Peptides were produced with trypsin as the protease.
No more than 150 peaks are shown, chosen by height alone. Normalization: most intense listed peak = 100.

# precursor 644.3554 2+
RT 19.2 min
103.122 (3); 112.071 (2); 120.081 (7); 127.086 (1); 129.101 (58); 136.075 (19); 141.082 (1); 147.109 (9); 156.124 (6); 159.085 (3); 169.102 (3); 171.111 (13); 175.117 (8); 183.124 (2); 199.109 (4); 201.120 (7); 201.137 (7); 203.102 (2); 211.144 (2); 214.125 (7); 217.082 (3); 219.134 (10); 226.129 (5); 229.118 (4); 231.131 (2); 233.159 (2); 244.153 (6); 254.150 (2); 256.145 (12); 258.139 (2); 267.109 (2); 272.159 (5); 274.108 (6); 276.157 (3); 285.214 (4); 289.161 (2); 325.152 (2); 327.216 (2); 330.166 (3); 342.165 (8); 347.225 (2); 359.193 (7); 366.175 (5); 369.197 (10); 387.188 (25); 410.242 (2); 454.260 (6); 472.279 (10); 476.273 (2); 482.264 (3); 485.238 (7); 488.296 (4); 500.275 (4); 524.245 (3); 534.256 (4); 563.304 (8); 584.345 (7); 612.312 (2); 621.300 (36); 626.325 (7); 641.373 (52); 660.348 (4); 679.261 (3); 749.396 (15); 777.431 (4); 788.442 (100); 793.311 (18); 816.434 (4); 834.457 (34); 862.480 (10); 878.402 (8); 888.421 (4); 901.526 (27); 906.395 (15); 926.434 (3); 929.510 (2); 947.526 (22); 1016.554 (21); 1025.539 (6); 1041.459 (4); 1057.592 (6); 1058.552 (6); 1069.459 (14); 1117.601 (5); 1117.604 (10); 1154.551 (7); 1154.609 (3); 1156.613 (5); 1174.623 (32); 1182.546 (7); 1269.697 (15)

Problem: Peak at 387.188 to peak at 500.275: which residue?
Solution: That is a gap of 113.087, so it matches leucine or isoleucine (L/I) (residue mass 113.084).

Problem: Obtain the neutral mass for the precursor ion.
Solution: Applying (m/z − 1.00728) × 2 yields 1286.696 Da.

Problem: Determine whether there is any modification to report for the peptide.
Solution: No, none.

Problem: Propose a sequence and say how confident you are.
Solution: IGTDIFGSRPPK
Confidence: 0.99
Lower-ranked matches: none close

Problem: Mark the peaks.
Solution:
m/z 120.081: imm F
m/z 129.101: y1-H2O
m/z 171.111: b2
m/z 254.150: b3-H2O
m/z 272.159: b3
m/z 330.166: internal-TDI
m/z 359.193: a4
m/z 387.188: b4
m/z 472.279: a5
m/z 482.264: b5-H2O
m/z 500.275: b5
m/z 641.373: y6
m/z 788.442: y7
m/z 901.526: y8
m/z 1016.554: y9
m/z 1117.601: y10
m/z 1156.613: y11-H2O
m/z 1174.623: y11

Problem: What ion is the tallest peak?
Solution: Assignment for m/z 788.442: y7, i.e. the last 7 residues (FGSRPPK), charge 1+.

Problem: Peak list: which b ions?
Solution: b2, b3, b4 and b5.

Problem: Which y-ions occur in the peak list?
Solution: y6, y7, y8, y9, y10 and y11.